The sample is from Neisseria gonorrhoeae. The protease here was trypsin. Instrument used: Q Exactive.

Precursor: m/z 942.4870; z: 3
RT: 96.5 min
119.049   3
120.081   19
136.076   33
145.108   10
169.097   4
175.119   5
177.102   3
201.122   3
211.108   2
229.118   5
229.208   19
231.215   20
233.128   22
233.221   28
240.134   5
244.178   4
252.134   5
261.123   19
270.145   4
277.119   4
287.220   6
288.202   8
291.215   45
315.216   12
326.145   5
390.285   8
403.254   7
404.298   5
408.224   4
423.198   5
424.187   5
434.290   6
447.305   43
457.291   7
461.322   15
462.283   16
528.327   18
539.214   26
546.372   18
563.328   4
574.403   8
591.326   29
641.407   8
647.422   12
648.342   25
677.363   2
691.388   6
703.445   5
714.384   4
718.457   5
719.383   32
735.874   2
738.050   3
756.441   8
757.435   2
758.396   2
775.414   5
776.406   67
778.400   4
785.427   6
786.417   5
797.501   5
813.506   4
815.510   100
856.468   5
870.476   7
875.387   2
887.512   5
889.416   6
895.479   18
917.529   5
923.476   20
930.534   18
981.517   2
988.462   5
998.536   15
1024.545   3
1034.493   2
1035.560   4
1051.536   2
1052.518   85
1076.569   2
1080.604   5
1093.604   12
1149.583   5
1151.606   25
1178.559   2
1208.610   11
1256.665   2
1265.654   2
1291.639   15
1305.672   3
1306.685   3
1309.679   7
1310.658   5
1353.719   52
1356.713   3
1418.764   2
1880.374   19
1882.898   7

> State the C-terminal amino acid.
Lysine, written K.

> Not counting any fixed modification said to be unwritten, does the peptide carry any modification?
Yes. The peptide carries the following: an iTRAQ 4-plex tag on the N-terminus and an iTRAQ 4-plex tag on K24.

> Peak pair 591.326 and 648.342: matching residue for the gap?
A gap of 57.016 fits glycine (G), residue mass 57.021.

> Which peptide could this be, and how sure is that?
(+144.10)-GIFEGAGFEVGTYPYYDPATVGVK(+144.10)
ID confidence: good
Also possible: n/a

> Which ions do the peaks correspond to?
120.081 → imm F
136.076 → imm Y
145.108 → whole tag
169.097 → PA internal
201.122 → TV internal
211.108 → EV-H2O internal
229.118 → EV internal
233.128 → YP-CO internal
252.134 → PAT-H2O internal
261.123 → YP internal
270.145 → PAT internal
277.119 → FE internal
287.220 → a2
291.215 → y1
315.216 → b2
390.285 → y2
424.187 → YPY internal
434.290 → a3
447.305 → y3
462.283 → b3
539.214 → PYYD internal
546.372 → y4
563.328 → a4
591.326 → b4
647.422 → y5
648.342 → b5
677.363 → y11^2+
691.388 → a6
718.457 → y6
719.383 → b6
758.396 → b7-H2O
776.406 → b7
797.501 → y7-H2O
815.510 → y7
895.479 → a8
923.476 → b8
930.534 → y8
1052.518 → b9
1076.569 → y9-NH3
1093.604 → y9
1208.610 → b11
1256.665 → y10
1291.639 → b12-H2O
1353.719 → y11

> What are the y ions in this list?
y1, y2, y3, y4, y5, y6, y7, y8, y9, y10 and y11.